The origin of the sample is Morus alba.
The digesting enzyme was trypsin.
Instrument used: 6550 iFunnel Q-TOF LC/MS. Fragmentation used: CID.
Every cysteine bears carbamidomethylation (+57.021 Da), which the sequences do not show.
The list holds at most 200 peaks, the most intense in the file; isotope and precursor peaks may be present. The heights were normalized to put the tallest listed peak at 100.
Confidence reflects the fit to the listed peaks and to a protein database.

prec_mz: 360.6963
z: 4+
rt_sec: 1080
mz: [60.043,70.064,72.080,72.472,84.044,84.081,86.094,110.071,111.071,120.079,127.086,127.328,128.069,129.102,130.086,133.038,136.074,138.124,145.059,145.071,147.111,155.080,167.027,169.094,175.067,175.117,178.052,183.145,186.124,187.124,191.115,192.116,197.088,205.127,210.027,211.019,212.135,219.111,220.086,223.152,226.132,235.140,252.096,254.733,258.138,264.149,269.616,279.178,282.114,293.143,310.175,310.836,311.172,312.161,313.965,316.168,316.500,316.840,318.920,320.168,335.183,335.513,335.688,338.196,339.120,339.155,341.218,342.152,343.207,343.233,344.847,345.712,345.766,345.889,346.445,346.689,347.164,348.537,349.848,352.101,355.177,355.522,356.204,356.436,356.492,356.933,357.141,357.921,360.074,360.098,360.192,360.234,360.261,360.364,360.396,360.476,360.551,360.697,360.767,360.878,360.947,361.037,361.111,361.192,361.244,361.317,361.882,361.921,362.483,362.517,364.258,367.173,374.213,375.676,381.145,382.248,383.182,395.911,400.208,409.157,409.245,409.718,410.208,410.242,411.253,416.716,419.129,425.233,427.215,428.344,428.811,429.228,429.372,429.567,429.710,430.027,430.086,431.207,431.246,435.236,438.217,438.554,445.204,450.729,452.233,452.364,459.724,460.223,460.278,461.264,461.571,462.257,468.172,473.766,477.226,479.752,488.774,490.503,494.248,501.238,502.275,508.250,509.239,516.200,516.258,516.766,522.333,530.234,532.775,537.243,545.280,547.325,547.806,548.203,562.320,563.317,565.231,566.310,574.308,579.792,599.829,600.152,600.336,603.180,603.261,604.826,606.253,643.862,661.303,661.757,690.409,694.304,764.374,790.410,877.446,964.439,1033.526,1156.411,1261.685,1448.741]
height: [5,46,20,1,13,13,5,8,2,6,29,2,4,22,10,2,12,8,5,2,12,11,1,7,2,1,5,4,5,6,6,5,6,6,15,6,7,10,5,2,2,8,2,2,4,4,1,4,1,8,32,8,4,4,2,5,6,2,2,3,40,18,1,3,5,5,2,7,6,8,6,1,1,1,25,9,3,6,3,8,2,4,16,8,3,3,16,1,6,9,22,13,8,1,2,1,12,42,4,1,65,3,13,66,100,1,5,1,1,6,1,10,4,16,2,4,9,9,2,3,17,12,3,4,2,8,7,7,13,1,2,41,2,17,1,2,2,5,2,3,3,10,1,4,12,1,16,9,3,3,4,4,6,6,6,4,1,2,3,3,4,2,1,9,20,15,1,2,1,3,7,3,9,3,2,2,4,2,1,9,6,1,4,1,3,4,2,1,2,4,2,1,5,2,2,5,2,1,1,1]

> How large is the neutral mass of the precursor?
By the relation M = (m/z − 1.00728) × 4, M is 1438.756 Da.

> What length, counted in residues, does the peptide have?
The peptide is 13 residues long.

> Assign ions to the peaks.
  60.043 immonium S
  70.064 immonium P
  72.080 immonium V
  84.044 immonium Q-NH3
  84.081 immonium K-NH3
  86.094 immonium L/I
  110.071 immonium H
  127.086 a2
  129.102 y1-H2O
  130.086 y1-NH3
  136.074 immonium Y
  147.111 y1
  155.080 b2
  205.127 y3²⁺
  293.143 y2-NH3
  310.175 y2
  345.712 y6²⁺
  356.436 prec-NH3⁴⁺
  357.141 b4
  360.697 prec⁴⁺
  360.947 prec⁴⁺+i
  367.173 b7-NH3²⁺
  375.676 b7²⁺
  409.245 y3
  429.228 y11³⁺
  450.729 b9-H2O²⁺
  459.724 b9²⁺
  460.223 b9²⁺+i
  468.172 b5-NH3
  516.258 b10²⁺
  522.333 y4
  565.231 int PSDQH
  599.829 y10²⁺
  600.336 y10²⁺+i
  690.409 y6

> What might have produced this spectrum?
GPSDQHKPAIVYK
Probability correct: 0.99